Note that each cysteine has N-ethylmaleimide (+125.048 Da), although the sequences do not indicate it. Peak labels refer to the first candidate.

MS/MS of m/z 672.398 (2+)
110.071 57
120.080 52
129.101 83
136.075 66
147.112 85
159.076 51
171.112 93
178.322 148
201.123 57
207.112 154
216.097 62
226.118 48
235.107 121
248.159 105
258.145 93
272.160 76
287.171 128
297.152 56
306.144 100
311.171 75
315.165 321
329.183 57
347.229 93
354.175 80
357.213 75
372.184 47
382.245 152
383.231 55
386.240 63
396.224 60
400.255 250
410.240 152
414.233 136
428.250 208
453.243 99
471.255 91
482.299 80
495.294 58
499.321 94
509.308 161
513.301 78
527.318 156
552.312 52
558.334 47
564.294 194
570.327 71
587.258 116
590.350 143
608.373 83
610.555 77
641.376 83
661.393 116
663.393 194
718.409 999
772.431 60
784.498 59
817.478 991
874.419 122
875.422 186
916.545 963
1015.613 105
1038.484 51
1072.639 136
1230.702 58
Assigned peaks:
129.101	y(1)-H2O
147.112	y(1)
159.076	GT internal
171.112	b(2)
201.123	VT internal
216.097	GTG internal
248.159	y(2)
258.145	TGV internal
272.160	b(3)
311.171	b(4)-H2O
315.165	GTGV internal
329.183	b(4)
347.229	y(3)
357.213	TGVV internal
400.255	a(5)
410.240	b(5)-H2O
428.250	b(5)
499.321	a(6)
509.308	b(6)-H2O
527.318	b(6)
590.350	y(6)
608.373	b(7)-H2O
661.393	y(7)
663.393	parent-H2O^2+
718.409	y(8)
817.478	y(9)
916.545	y(10)
1015.613	y(11)
1072.639	y(12)
1230.702	y(14)
Peptide: IGTGVVVGAGSVVTK 0.99
Elemental formula: C59H106N16O19
Calculated mass: 1342.7820 Da
Cleavages seen: 12 of 14
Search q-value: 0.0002

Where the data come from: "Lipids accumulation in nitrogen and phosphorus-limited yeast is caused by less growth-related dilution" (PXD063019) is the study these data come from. The study's record names Yarrowia lipolytica and Rhodotorula toruloides. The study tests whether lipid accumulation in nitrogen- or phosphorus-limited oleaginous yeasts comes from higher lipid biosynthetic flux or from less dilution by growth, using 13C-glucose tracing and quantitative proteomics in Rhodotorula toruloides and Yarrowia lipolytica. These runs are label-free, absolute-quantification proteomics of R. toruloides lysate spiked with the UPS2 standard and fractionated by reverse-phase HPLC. Conditions of this sample: strain: IFO0880; material: cells; method: label-free data-dependent acquisition, Orbitrap Fusion Lumos. Proteins were proteolysed with trypsin. MS2 fragmentation method: HCD.